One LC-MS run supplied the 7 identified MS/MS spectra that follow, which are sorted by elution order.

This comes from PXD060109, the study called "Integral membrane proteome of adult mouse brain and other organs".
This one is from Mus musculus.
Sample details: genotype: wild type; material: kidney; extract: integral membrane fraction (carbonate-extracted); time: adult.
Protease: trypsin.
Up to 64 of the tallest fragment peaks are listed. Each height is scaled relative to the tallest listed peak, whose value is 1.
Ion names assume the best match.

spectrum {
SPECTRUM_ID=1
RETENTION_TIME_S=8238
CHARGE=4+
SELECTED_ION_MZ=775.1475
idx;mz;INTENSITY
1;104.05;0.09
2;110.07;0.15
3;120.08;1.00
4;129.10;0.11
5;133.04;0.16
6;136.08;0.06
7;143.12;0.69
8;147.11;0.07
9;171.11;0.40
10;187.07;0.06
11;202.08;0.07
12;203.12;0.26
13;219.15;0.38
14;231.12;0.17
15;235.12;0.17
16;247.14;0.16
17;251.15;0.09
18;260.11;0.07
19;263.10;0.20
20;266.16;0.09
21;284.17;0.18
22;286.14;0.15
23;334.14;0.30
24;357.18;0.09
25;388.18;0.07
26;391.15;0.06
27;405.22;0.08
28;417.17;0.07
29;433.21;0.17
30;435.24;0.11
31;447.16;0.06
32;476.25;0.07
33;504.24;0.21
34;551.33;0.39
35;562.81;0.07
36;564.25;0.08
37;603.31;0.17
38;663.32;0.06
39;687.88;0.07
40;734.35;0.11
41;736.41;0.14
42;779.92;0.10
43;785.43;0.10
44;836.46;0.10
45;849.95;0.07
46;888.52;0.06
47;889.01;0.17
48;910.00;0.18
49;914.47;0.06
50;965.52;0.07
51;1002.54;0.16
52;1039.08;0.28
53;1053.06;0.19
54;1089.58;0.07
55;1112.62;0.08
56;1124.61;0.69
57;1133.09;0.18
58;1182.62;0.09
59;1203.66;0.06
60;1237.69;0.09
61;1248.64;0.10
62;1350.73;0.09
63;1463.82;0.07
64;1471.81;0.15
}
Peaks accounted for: y1 = 147.11 | y2 = 284.17 | y5 = 551.33 | y7 = 785.43 | y8 = 914.47 | y10 = 1124.61 | y10^2+ = 562.81 | y11 = 1237.69 | y12^2+ = 687.88 | y13 = 1471.81 | y13^2+ = 736.41 | y14^2+ = 779.92 | y15^2+ = 836.46 | y16^2+ = 910.00 | y18^2+ = 1002.54 | y19^2+ = 1053.06 | y20^2+ = 1133.09 | y21^2+ = 1182.62 | b2 = 171.11 | b4 = 433.21 | b5 = 504.24 | b6 = 603.31 | b7 = 734.35 | y1-18 = 129.10 | y2-18 = 266.16 | y17-17^2+ = 965.52 | a2 = 143.12 | a5 = 476.25 | int. DA = 187.07 | int. VM-28 = 203.12 | int. VF-28 = 219.15 | int. VM = 231.12 | int. PH = 235.12 | int. VF = 247.14 | int. HL = 251.15 | int. VC(+57.02) = 260.11 | int. FD = 263.10 | int. DAV = 286.14 | int. FDA = 334.14 | int. MVC(+57.02) = 391.15 | int. LSPH = 435.24 | int. C(+57.02)TGQ = 447.16 | immonium M = 104.05 | immonium H = 110.07 | immonium F = 120.08 | immonium C(cam) = 133.04
Best hit: AVFDAVMVC(+57.02)TGQFLSPHLPLESFPGIHK
Estimated confidence: almost certain, 99%
Modified residues: carbamidomethylation on C9
Calculated mass: 3096.5565 Da

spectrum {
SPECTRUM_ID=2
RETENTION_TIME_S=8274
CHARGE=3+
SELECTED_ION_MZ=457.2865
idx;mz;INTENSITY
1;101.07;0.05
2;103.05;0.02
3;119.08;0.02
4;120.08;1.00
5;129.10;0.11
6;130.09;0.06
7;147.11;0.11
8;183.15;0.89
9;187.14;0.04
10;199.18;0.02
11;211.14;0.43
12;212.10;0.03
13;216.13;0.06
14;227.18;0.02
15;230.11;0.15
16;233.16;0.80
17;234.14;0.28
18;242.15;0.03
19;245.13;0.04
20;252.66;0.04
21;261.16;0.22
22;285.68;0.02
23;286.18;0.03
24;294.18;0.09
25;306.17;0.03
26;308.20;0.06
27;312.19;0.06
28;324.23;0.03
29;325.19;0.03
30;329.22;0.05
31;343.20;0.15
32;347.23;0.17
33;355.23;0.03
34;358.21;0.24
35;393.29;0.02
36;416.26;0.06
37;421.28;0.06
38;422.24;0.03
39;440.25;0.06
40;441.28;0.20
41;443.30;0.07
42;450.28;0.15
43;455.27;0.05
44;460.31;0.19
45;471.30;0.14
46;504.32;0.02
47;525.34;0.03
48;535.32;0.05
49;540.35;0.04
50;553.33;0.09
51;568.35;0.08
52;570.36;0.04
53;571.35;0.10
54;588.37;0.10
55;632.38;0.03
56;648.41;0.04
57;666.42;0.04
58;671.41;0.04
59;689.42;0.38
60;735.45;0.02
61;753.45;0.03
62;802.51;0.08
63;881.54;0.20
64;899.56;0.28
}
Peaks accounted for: y1 = 147.11 | y2 = 234.14 | y3 = 347.23 | y4 = 460.31 | y5 = 588.37 | y6 = 689.42 | y7 = 802.51 | y8 = 899.56 | y8^2+ = 450.28 | b2 = 261.16 | b3 = 358.21 | b4 = 471.30 | b5 = 568.35 | y1-18 = 129.10 | y1-17 = 130.09 | y2-18 = 216.13 | y3-18 = 329.22 | y5-18 = 570.36 | y5-17 = 571.35 | y5-18^2+ = 285.68 | y5-17^2+ = 286.18 | y6-18 = 671.41 | y8-18 = 881.54 | y8-18^2+ = 441.28 | a2 = 233.16 | a4 = 443.30 | a5 = 540.35 | int. LP-28 = 183.15 | int. LL-28 = 199.18 | int. LP = 211.14 | int. TQ-18 = 212.10 | int. LL = 227.18 | int. TQ = 230.11 | int. QL = 242.15 | int. PLT-18 = 294.18 | int. PLP = 308.20 | int. PLT = 312.19 | int. LPL = 324.23 | int. LTQ-18 = 325.19 | int. LTQ = 343.20 | int. QLL = 355.23 | int. LPLP = 421.28 | int. PLTQ = 440.25 | int. PLTQL = 553.33 | int. PLTQLL = 666.42 | immonium Q = 101.07 | immonium F = 120.08
Best hit: FLPLPLTQLLSK
Estimated confidence: almost certain, 99%
Modified residues: none
Calculated mass: 1368.8381 Da

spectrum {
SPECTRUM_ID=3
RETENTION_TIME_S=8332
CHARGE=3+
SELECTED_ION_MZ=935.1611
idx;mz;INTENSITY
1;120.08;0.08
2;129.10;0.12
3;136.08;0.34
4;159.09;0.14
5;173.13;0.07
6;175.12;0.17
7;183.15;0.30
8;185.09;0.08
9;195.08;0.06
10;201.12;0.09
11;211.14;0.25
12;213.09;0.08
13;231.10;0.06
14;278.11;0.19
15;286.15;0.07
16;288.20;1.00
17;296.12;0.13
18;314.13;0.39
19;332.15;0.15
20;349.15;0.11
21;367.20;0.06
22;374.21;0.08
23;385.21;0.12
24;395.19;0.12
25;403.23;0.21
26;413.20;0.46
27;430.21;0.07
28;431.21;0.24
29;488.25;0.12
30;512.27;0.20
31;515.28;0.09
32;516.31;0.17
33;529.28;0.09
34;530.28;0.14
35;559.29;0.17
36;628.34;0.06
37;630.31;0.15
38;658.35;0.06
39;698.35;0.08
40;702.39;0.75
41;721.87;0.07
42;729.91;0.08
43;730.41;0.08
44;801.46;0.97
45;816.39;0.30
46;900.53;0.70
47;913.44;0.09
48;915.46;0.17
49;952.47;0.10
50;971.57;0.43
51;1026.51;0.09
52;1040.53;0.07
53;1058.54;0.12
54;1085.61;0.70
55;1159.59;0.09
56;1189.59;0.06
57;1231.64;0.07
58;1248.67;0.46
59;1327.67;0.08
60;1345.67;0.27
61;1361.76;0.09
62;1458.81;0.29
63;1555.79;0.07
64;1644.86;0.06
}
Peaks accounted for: y1 = 175.12 | y2 = 288.20 | y3 = 403.23 | y4 = 516.31 | y5 = 702.39 | y6 = 801.46 | y7 = 900.53 | y8 = 971.57 | y9 = 1085.61 | y10 = 1248.67 | y11 = 1361.76 | y12 = 1458.81 | y12^2+ = 729.91 | y14 = 1644.86 | b2 = 231.10 | b3 = 332.15 | b4 = 431.21 | b5 = 530.28 | b9 = 1058.54 | b10 = 1159.59 | b12 = 1345.67 | b14 = 1555.79 | b17^2+ = 952.47 | y10-17 = 1231.64 | b2-18 = 213.09 | b3-18 = 314.13 | b4-18 = 413.20 | b5-18 = 512.27 | b6-18 = 698.35 | int. TV-28 = 173.13 | int. PL-28 = 183.15 | int. TV = 201.12 | int. PL = 211.14 | int. YN = 278.11 | int. VW = 286.15 | int. YNA = 349.15 | int. PLY = 374.21 | int. WDK = 430.21 | int. PLYN = 488.25 | int. VWDK = 529.28 | int. PLYNA = 559.29 | immonium Y = 136.08 | immonium W = 159.09 | y12^2+ M+1 = 730.41
Best hit: ETTVVWDKVTGEPLYNAVVWLDLR
Estimated confidence: almost certain, 99%
Modified residues: none
Calculated mass: 2802.4592 Da

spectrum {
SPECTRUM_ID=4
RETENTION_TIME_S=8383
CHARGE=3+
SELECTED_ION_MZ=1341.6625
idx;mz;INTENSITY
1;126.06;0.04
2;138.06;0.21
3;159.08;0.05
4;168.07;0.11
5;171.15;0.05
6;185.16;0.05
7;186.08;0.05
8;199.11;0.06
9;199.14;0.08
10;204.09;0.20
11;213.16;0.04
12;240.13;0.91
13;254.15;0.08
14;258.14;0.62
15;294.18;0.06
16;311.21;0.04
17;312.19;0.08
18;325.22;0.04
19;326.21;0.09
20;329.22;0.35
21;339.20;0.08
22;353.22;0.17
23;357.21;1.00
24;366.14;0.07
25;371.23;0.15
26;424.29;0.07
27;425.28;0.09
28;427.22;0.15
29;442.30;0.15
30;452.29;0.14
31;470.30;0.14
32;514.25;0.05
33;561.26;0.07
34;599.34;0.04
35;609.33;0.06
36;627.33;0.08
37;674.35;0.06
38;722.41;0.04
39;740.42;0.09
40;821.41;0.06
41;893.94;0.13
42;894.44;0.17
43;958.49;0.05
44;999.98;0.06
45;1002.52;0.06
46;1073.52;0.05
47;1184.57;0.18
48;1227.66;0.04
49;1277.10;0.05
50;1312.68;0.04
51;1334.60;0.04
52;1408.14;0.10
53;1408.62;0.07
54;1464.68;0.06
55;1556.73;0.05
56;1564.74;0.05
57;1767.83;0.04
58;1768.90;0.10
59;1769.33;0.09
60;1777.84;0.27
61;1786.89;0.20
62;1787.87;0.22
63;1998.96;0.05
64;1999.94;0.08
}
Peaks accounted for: y5 = 561.26 | y6 = 674.35 | y7 = 821.41 | y8 = 958.49 | y10 = 1184.57 | y11 = 1312.68 | y15 = 1786.89 | y15^2+ = 893.94 | y17 = 1998.96 | y17^2+ = 999.98 | y18^2+ = 1073.52 | b2 = 159.08 | b3 = 258.14 | b4 = 357.21 | b5 = 470.30 | b3-18 = 240.13 | b4-18 = 339.20 | b5-18 = 452.29 | a4 = 329.22 | a5 = 442.30 | int. VV-28 = 171.15 | int. VI-28 = 185.16 | int. PT = 199.11 | int. VV = 199.14 | int. VI = 213.16 | int. IPT-18 = 294.18 | int. IPT = 312.19 | int. IPTL = 425.28 | int. PTLD = 427.22 | int. PTLDS = 514.25 | int. PTLDSL = 627.33 | y15^2+ M+1 = 894.44
Best hit: GTVVIPTLDSLLFDNYEFPDPETFKPEHFLNENGK
Estimated confidence: highly likely, 90%
Modified residues: none
Calculated mass: 4021.9626 Da

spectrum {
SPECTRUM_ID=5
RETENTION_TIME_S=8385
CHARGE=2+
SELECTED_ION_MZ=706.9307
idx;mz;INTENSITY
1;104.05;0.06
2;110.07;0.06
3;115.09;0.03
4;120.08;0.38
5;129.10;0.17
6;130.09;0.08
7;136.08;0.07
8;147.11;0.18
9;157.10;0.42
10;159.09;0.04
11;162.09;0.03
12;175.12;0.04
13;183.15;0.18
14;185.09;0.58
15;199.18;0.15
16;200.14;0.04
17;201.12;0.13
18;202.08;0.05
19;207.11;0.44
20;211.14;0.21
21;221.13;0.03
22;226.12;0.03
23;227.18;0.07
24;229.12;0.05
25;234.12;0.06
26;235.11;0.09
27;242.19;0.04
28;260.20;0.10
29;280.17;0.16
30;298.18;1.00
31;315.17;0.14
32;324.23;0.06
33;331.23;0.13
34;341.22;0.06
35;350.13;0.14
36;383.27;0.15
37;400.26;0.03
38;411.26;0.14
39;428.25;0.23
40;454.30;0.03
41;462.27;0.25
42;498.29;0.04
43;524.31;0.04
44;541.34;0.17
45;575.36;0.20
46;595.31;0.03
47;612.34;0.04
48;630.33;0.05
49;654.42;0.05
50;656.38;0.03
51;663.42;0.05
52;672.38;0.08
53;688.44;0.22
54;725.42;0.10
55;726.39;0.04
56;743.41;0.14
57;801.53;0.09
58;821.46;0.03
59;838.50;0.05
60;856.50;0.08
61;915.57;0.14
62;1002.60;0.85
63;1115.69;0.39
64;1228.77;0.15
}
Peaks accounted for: y1 = 147.11 | y2 = 260.20 | y3 = 331.23 | y4 = 462.27 | y5 = 575.36 | y6 = 688.44 | y7 = 801.53 | y8 = 915.57 | y9 = 1002.60 | y10 = 1115.69 | y11 = 1228.77 | y12^2+ = 663.42 | b2 = 185.09 | b3 = 298.18 | b4 = 411.26 | b5 = 498.29 | b6 = 612.34 | b7 = 725.42 | b8 = 838.50 | y1-18 = 129.10 | y1-17 = 130.09 | y2-18 = 242.19 | b3-18 = 280.17 | b6-17 = 595.31 | a2 = 157.10 | a4 = 383.27 | int. PL-28 = 183.15 | int. LI-28 = 199.18 | int. IS = 201.12 | int. SN = 202.08 | int. PL = 211.14 | int. LI = 227.18 | int. ISN = 315.17 | int. PLI = 324.23 | int. NII = 341.22 | int. LISN = 428.25 | int. NIII = 454.30 | immonium M = 104.05
Best hit: SPLISNIIIMALK
Estimated confidence: almost certain, 99%
Modified residues: none
Calculated mass: 1411.8473 Da

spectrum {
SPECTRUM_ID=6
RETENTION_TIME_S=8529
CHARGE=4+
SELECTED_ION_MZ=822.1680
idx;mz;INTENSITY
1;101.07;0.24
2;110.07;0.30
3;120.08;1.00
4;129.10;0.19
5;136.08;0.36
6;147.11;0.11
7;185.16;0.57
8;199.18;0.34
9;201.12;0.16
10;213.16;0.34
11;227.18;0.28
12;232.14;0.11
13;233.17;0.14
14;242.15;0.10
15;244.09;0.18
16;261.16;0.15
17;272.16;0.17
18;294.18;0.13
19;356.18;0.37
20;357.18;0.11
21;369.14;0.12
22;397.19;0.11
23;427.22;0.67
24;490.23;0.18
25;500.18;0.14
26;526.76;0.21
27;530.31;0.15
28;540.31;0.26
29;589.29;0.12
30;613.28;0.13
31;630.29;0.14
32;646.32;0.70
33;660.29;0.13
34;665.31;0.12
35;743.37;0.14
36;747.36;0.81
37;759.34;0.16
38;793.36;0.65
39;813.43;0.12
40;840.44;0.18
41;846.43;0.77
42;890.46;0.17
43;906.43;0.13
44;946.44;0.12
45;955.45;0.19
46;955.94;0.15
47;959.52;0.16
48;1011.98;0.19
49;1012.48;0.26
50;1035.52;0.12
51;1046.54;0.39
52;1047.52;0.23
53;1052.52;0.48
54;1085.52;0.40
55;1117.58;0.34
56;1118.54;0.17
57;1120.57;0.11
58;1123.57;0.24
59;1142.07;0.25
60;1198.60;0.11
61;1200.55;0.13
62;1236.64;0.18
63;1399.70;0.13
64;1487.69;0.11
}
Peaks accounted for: y1 = 147.11 | y2 = 294.18 | y4 = 530.31 | y6 = 840.44 | y7 = 955.45 | y8 = 1052.52 | y8^2+ = 526.76 | y9 = 1123.57 | y10 = 1236.64 | y11 = 1399.70 | y16^2+ = 1011.98 | y17^2+ = 1085.52 | y18^2+ = 1142.07 | y19^2+ = 1198.60 | b2 = 213.16 | b8 = 890.46 | b19^2+ = 1117.58 | y1-18 = 129.10 | y15-18^2+ = 946.44 | a2 = 185.16 | int. TGL = 272.16 | int. LQD = 357.18 | int. PDFYHV = 759.34 | immonium Q = 101.07 | immonium H = 110.07 | immonium F = 120.08 | immonium Y = 136.08 | y16^2+ M+1 = 1012.48
Best hit: VLQDYTGLILFLEEDHYLAPDFYHVFK
Estimated confidence: almost certain, 99%
Modified residues: none
Calculated mass: 3284.6434 Da

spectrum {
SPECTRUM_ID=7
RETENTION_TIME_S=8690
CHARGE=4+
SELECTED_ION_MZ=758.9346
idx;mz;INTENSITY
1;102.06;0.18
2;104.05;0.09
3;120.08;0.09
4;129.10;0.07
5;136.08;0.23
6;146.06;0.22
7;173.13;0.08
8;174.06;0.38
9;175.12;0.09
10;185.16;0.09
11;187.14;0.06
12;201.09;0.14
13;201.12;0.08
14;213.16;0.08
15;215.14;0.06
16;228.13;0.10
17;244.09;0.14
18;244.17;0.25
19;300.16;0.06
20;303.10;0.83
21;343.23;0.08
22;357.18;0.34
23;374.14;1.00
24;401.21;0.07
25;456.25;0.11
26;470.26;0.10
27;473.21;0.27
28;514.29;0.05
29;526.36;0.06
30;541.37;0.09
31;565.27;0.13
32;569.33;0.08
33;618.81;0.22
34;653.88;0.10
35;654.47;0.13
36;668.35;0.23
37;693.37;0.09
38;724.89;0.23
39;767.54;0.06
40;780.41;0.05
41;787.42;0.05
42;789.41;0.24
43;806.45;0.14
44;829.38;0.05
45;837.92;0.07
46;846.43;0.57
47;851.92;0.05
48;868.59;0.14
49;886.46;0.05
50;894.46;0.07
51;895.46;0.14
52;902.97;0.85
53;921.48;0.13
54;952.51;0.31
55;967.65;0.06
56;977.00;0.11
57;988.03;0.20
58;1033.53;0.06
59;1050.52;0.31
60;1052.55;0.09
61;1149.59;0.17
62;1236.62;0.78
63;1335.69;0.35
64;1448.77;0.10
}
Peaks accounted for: y2 = 244.17 | y3 = 343.23 | y5 = 541.37 | y7 = 767.54 | y8 = 868.59 | y9 = 967.65 | b2 = 201.12 | b4 = 401.21 | b5 = 514.29 | b14^2+ = 787.42 | b16^2+ = 895.46 | b17^2+ = 977.00 | b18^2+ = 1033.53 | y1-18 = 129.10 | b16-18^2+ = 886.46 | a2 = 173.13 | immonium E = 102.06 | immonium F = 120.08 | immonium Y = 136.08
Best hit: SLAEIVKKDDFVLDSEYLVTLLVVVPK
Estimated confidence: highly likely, 90%
Modified residues: none
Calculated mass: 3031.7097 Da